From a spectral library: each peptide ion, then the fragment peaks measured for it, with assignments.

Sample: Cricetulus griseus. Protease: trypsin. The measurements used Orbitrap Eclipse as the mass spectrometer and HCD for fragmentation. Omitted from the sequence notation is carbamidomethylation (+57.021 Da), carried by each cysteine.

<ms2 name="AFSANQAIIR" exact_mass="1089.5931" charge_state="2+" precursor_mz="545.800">
<peaks>
  <Peak x="117.102" h="3"/>
  <Peak x="120.080" h="36" ann="Imm-F"/>
  <Peak x="129.101" h="22"/>
  <Peak x="159.076" h="3"/>
  <Peak x="175.118" h="14" ann="y1"/>
  <Peak x="191.117" h="23" ann="a2"/>
  <Peak x="197.128" h="16"/>
  <Peak x="199.107" h="16"/>
  <Peak x="215.138" h="62"/>
  <Peak x="219.113" h="6" ann="b2"/>
  <Peak x="219.149" h="4"/>
  <Peak x="225.124" h="5"/>
  <Peak x="227.102" h="25"/>
  <Peak x="228.134" h="11"/>
  <Peak x="243.134" h="9"/>
  <Peak x="246.155" h="52"/>
  <Peak x="288.203" h="6" ann="y2"/>
  <Peak x="299.902" h="3"/>
  <Peak x="341.145" h="8"/>
  <Peak x="361.182" h="6"/>
  <Peak x="415.694" h="7"/>
  <Peak x="416.187" h="8"/>
  <Peak x="424.697" h="100"/>
  <Peak x="472.323" h="4" ann="y4"/>
  <Peak x="508.251" h="8"/>
  <Peak x="571.201" h="3"/>
  <Peak x="586.217" h="4"/>
  <Peak x="600.378" h="7" ann="y5"/>
  <Peak x="603.239" h="19"/>
  <Peak x="622.294" h="40"/>
  <Peak x="634.301" h="4"/>
  <Peak x="673.332" h="4"/>
  <Peak x="694.415" h="5"/>
  <Peak x="714.426" h="13" ann="y6"/>
  <Peak x="733.335" h="5"/>
  <Peak x="751.333" h="33"/>
  <Peak x="762.303" h="5"/>
  <Peak x="765.344" h="9"/>
  <Peak x="777.431" h="4"/>
  <Peak x="785.457" h="7" ann="y7"/>
  <Peak x="848.388" h="77"/>
  <Peak x="855.464" h="3" ann="y8-NH3"/>
  <Peak x="864.402" h="17"/>
  <Peak x="872.488" h="32" ann="y8"/>
  <Peak x="975.439" h="5"/>
</peaks>
</ms2>
Chance of being right: 99%

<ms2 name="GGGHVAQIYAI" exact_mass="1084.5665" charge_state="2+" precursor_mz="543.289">
<peaks>
  <Peak x="115.086" h="13"/>
  <Peak x="120.080" h="26"/>
  <Peak x="129.102" h="21"/>
  <Peak x="130.086" h="6"/>
  <Peak x="132.102" h="25" ann="y1"/>
  <Peak x="136.075" h="100" ann="Imm-Y"/>
  <Peak x="145.097" h="5"/>
  <Peak x="147.112" h="16"/>
  <Peak x="157.133" h="14"/>
  <Peak x="173.128" h="6"/>
  <Peak x="175.119" h="10"/>
  <Peak x="183.149" h="13"/>
  <Peak x="185.128" h="5" ann="y2-H2O"/>
  <Peak x="187.143" h="15"/>
  <Peak x="199.180" h="6"/>
  <Peak x="201.123" h="11"/>
  <Peak x="203.139" h="35" ann="y2"/>
  <Peak x="207.113" h="8" ann="int. YA-CO"/>
  <Peak x="211.144" h="10"/>
  <Peak x="215.139" h="8"/>
  <Peak x="226.118" h="15"/>
  <Peak x="228.134" h="6"/>
  <Peak x="234.146" h="5"/>
  <Peak x="235.108" h="13" ann="int. YA"/>
  <Peak x="253.093" h="7"/>
  <Peak x="260.196" h="8"/>
  <Peak x="273.134" h="5"/>
  <Peak x="301.129" h="11"/>
  <Peak x="345.139" h="5"/>
  <Peak x="346.694" h="7"/>
  <Peak x="347.202" h="7"/>
  <Peak x="360.692" h="7" ann="b8++"/>
  <Peak x="363.173" h="5"/>
  <Peak x="380.205" h="5" ann="a5"/>
  <Peak x="408.196" h="9" ann="b5"/>
  <Peak x="430.169" h="7"/>
  <Peak x="460.283" h="14"/>
  <Peak x="479.235" h="8" ann="b6"/>
  <Peak x="486.273" h="5" ann="y9++"/>
  <Peak x="496.261" h="5"/>
  <Peak x="529.243" h="13"/>
  <Peak x="549.312" h="5"/>
  <Peak x="572.294" h="5"/>
  <Peak x="572.790" h="8"/>
  <Peak x="588.345" h="6"/>
  <Peak x="607.293" h="47" ann="b7"/>
  <Peak x="629.330" h="5"/>
  <Peak x="658.279" h="26"/>
  <Peak x="674.405" h="8"/>
  <Peak x="692.385" h="8" ann="a8"/>
  <Peak x="720.376" h="63" ann="b8"/>
  <Peak x="725.340" h="5"/>
  <Peak x="745.441" h="10"/>
  <Peak x="756.375" h="5"/>
  <Peak x="757.408" h="9"/>
  <Peak x="765.414" h="6"/>
  <Peak x="770.359" h="8"/>
  <Peak x="856.456" h="6"/>
  <Peak x="858.464" h="6"/>
  <Peak x="866.433" h="5"/>
  <Peak x="883.440" h="18" ann="b9"/>
  <Peak x="954.481" h="13" ann="b10"/>
  <Peak x="970.553" h="5"/>
  <Peak x="1097.617" h="7"/>
</peaks>
</ms2>
Chance of being right: 99%

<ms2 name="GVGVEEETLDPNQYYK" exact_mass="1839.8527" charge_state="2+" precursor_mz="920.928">
<peaks>
  <Peak x="157.097" h="10" ann="b2"/>
  <Peak x="159.090" h="3"/>
  <Peak x="174.158" h="8"/>
  <Peak x="214.118" h="25" ann="b3"/>
  <Peak x="259.091" h="6" ann="int. EE"/>
  <Peak x="285.191" h="23" ann="a4"/>
  <Peak x="286.138" h="5" ann="int. GVE"/>
  <Peak x="310.174" h="11" ann="y2"/>
  <Peak x="313.184" h="6" ann="b4"/>
  <Peak x="340.155" h="4"/>
  <Peak x="343.158" h="9"/>
  <Peak x="396.219" h="5"/>
  <Peak x="397.213" h="4"/>
  <Peak x="414.231" h="8" ann="a5"/>
  <Peak x="415.178" h="4" ann="int. GVEE"/>
  <Peak x="422.202" h="5"/>
  <Peak x="424.216" h="5" ann="b5-H2O"/>
  <Peak x="442.231" h="5" ann="b5"/>
  <Peak x="473.240" h="11" ann="y3"/>
  <Peak x="503.225" h="5" ann="int. PNQY"/>
  <Peak x="529.219" h="4"/>
  <Peak x="553.257" h="5" ann="b6-H2O"/>
  <Peak x="570.236" h="3"/>
  <Peak x="571.269" h="4" ann="b6"/>
  <Peak x="601.284" h="4"/>
  <Peak x="654.305" h="4"/>
  <Peak x="672.317" h="4" ann="a7"/>
  <Peak x="682.299" h="4" ann="b7-H2O"/>
  <Peak x="687.319" h="4"/>
  <Peak x="700.308" h="5" ann="b7"/>
  <Peak x="715.342" h="3" ann="y5"/>
  <Peak x="755.352" h="4"/>
  <Peak x="756.344" h="5"/>
  <Peak x="764.366" h="3"/>
  <Peak x="782.403" h="8"/>
  <Peak x="795.361" h="5" ann="y6-NH3"/>
  <Peak x="801.365" h="3" ann="b8"/>
  <Peak x="812.193" h="3"/>
  <Peak x="812.391" h="100" ann="y6"/>
  <Peak x="821.394" h="3"/>
  <Peak x="839.433" h="9"/>
  <Peak x="896.426" h="7" ann="b9-H2O"/>
  <Peak x="902.441" h="8"/>
  <Peak x="903.429" h="16"/>
  <Peak x="910.445" h="5"/>
  <Peak x="911.475" h="11"/>
  <Peak x="911.923" h="10" ann="precursor-H2O++"/>
  <Peak x="927.419" h="37" ann="y7"/>
  <Peak x="1029.464" h="9" ann="b10"/>
  <Peak x="1040.498" h="21" ann="y8"/>
  <Peak x="1041.487" h="8"/>
  <Peak x="1101.519" h="4"/>
  <Peak x="1137.622" h="6"/>
  <Peak x="1141.549" h="33" ann="y9"/>
  <Peak x="1215.568" h="4"/>
  <Peak x="1252.560" h="4" ann="y10-H2O"/>
  <Peak x="1270.589" h="21" ann="y10"/>
  <Peak x="1293.708" h="4"/>
  <Peak x="1381.619" h="6" ann="y11-H2O"/>
  <Peak x="1399.638" h="22" ann="y11"/>
  <Peak x="1510.670" h="7" ann="y12-H2O"/>
  <Peak x="1511.636" h="4" ann="y12-NH3"/>
  <Peak x="1528.672" h="28" ann="y12"/>
  <Peak x="1684.753" h="5" ann="y14"/>
</peaks>
</ms2>
Chance of being right: 99%

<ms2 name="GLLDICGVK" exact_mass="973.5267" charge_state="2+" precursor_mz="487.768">
<peaks>
  <Peak x="102.055" h="4"/>
  <Peak x="104.053" h="3"/>
  <Peak x="110.071" h="7"/>
  <Peak x="120.080" h="17"/>
  <Peak x="129.102" h="12" ann="y1-H2O"/>
  <Peak x="130.086" h="8" ann="y1-NH3"/>
  <Peak x="136.076" h="15"/>
  <Peak x="143.117" h="100" ann="a2"/>
  <Peak x="147.112" h="12" ann="y1"/>
  <Peak x="157.134" h="3"/>
  <Peak x="158.092" h="5"/>
  <Peak x="159.091" h="4"/>
  <Peak x="160.761" h="3"/>
  <Peak x="166.527" h="2"/>
  <Peak x="171.112" h="30" ann="b2"/>
  <Peak x="175.119" h="5"/>
  <Peak x="183.113" h="3"/>
  <Peak x="183.148" h="3"/>
  <Peak x="185.164" h="4"/>
  <Peak x="199.179" h="5"/>
  <Peak x="201.124" h="7" ann="int. LD-CO"/>
  <Peak x="203.121" h="8"/>
  <Peak x="215.472" h="3"/>
  <Peak x="229.118" h="8" ann="int. LD"/>
  <Peak x="231.115" h="3"/>
  <Peak x="242.150" h="3"/>
  <Peak x="260.196" h="3"/>
  <Peak x="261.160" h="7"/>
  <Peak x="278.659" h="3"/>
  <Peak x="303.203" h="8" ann="y3"/>
  <Peak x="317.127" h="5" ann="int. CGV"/>
  <Peak x="446.174" h="4"/>
  <Peak x="459.255" h="6" ann="y8++"/>
  <Peak x="463.234" h="13" ann="y4"/>
  <Peak x="556.310" h="4"/>
  <Peak x="556.824" h="4"/>
  <Peak x="566.366" h="5"/>
  <Peak x="576.317" h="30" ann="y5"/>
  <Peak x="613.332" h="3"/>
  <Peak x="631.329" h="4"/>
  <Peak x="677.365" h="6"/>
  <Peak x="691.341" h="68" ann="y6"/>
  <Peak x="744.425" h="6"/>
  <Peak x="790.441" h="5"/>
  <Peak x="804.427" h="67" ann="y7"/>
</peaks>
</ms2>
Chance of being right: 99%

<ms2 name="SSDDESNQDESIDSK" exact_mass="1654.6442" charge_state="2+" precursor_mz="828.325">
<peaks>
  <Peak x="157.060" h="10" ann="b2-H2O"/>
  <Peak x="175.071" h="30" ann="b2"/>
  <Peak x="182.754" h="4"/>
  <Peak x="199.071" h="5" ann="int. ES-H2O"/>
  <Peak x="203.067" h="8" ann="int. SD"/>
  <Peak x="216.134" h="5" ann="y2-H2O"/>
  <Peak x="217.082" h="11" ann="int. ES"/>
  <Peak x="231.061" h="9" ann="int. DD"/>
  <Peak x="234.144" h="59" ann="y2"/>
  <Peak x="245.076" h="13" ann="int. DE"/>
  <Peak x="272.087" h="22" ann="b3-H2O"/>
  <Peak x="290.098" h="16" ann="b3"/>
  <Peak x="318.094" h="10" ann="int. SDD"/>
  <Peak x="332.108" h="11" ann="int. DES"/>
  <Peak x="342.093" h="6" ann="int. DDE-H2O"/>
  <Peak x="349.171" h="68" ann="y3"/>
  <Peak x="359.118" h="5"/>
  <Peak x="360.104" h="9" ann="int. DDE"/>
  <Peak x="387.115" h="13" ann="b4-H2O"/>
  <Peak x="405.125" h="41" ann="b4"/>
  <Peak x="429.120" h="7"/>
  <Peak x="447.135" h="14" ann="int. SDDE"/>
  <Peak x="462.255" h="24" ann="y4"/>
  <Peak x="470.147" h="6"/>
  <Peak x="471.134" h="5"/>
  <Peak x="480.130" h="4"/>
  <Peak x="488.168" h="5"/>
  <Peak x="498.148" h="11"/>
  <Peak x="506.173" h="8" ann="a5"/>
  <Peak x="509.332" h="5"/>
  <Peak x="516.155" h="15" ann="b5-H2O"/>
  <Peak x="534.167" h="19" ann="b5"/>
  <Peak x="549.285" h="43" ann="y5"/>
  <Peak x="567.167" h="7"/>
  <Peak x="575.192" h="4"/>
  <Peak x="585.182" h="9"/>
  <Peak x="603.189" h="7" ann="b6-H2O"/>
  <Peak x="621.192" h="6" ann="b6"/>
  <Peak x="660.322" h="7" ann="y6-H2O"/>
  <Peak x="678.327" h="29" ann="y6"/>
  <Peak x="717.239" h="4" ann="b7-H2O"/>
  <Peak x="779.792" h="4"/>
  <Peak x="793.352" h="59" ann="y7"/>
  <Peak x="802.306" h="6"/>
  <Peak x="810.809" h="5"/>
  <Peak x="818.283" h="4"/>
  <Peak x="819.818" h="6" ann="precursor-NH3++"/>
  <Peak x="846.274" h="6" ann="b8-NH3"/>
  <Peak x="903.405" h="9" ann="y8-H2O"/>
  <Peak x="904.383" h="19" ann="y8-NH3"/>
  <Peak x="921.422" h="22" ann="y8"/>
  <Peak x="1018.418" h="7" ann="y9-NH3"/>
  <Peak x="1035.455" h="52" ann="y9"/>
  <Peak x="1104.485" h="8" ann="y10-H2O"/>
  <Peak x="1105.459" h="11" ann="y10-NH3"/>
  <Peak x="1122.486" h="100" ann="y10"/>
  <Peak x="1234.505" h="6" ann="y11-NH3"/>
  <Peak x="1251.513" h="22"/>
  <Peak x="1252.543" h="8"/>
  <Peak x="1349.534" h="5" ann="y12-NH3"/>
  <Peak x="1366.545" h="21" ann="y12"/>
  <Peak x="1464.598" h="5"/>
  <Peak x="1481.590" h="14" ann="y13"/>
  <Peak x="1482.573" h="7"/>
</peaks>
</ms2>
Chance of being right: 99%